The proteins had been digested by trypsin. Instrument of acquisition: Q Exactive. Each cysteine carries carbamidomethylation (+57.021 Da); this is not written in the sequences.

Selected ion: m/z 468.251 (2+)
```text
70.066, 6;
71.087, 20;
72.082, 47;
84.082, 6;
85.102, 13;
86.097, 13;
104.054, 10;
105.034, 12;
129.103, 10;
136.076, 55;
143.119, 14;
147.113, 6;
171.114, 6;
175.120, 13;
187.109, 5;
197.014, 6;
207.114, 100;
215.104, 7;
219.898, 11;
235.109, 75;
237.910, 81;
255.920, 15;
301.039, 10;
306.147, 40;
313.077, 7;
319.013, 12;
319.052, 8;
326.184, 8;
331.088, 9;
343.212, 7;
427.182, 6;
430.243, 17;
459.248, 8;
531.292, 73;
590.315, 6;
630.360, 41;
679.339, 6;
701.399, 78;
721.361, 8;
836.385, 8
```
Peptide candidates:
* AYAVTSPAR [secure]
Theoretical neutral mass: 934.4872 Da; Cleavages seen: 6 of 8; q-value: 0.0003; Precursor neutral mass: 934.487 Da; Order not fixed by the main ion series: A1-Y2, P7-A8
Fragment annotation:
```text
70.066, 6 [P immonium];
71.087, 20 [?];
72.082, 47 [V immonium];
84.082, 6 [?];
85.102, 13 [?];
86.097, 13 [?];
104.054, 10 [?];
105.034, 12 [?];
129.103, 10 [?];
136.076, 55 [Y immonium];
143.119, 14 [internal-AV-CO];
147.113, 6 [?];
171.114, 6 [internal-AV];
175.120, 13 [y1];
187.109, 5 [?];
197.014, 6 [?];
207.114, 100 [a2];
215.104, 7 [?];
219.898, 11 [?];
235.109, 75 [b2];
237.910, 81 [?];
255.920, 15 [?];
301.039, 10 [?];
306.147, 40 [b3];
313.077, 7 [?];
319.013, 12 [?];
319.052, 8 [?];
326.184, 8 [y3-NH3];
331.088, 9 [?];
343.212, 7 [y3];
427.182, 6 [?];
430.243, 17 [y4];
459.248, 8 [p-H2O(2+)];
531.292, 73 [y5];
590.315, 6 [?];
630.360, 41 [y6];
679.339, 6 [?];
701.399, 78 [y7];
721.361, 8 [?];
836.385, 8 [?]
```